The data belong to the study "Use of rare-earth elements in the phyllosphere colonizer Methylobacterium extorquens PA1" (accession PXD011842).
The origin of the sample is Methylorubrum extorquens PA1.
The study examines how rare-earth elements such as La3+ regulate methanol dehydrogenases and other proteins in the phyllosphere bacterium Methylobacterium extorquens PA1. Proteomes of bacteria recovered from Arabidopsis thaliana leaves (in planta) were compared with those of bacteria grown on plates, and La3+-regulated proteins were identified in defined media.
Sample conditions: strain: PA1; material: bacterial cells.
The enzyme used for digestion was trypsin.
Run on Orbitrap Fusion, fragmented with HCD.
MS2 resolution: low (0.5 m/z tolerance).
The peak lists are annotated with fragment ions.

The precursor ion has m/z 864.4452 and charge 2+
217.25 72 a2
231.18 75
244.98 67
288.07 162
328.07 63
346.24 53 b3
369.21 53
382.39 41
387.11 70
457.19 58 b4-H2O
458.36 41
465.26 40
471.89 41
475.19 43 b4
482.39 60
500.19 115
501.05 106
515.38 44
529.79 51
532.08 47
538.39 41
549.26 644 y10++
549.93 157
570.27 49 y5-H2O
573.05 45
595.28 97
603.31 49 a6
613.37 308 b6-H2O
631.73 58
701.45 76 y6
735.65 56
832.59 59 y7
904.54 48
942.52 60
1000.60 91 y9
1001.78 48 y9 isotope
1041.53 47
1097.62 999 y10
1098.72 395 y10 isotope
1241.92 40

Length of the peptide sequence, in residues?
Length: 16 residues.

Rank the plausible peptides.
MLTEGVPPAMIENVAR
Assignment confidence: confident, 99%

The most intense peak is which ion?
That peak, m/z 1097.62, is y10: the last 10 residues (PPAMIENVAR), charge 1+.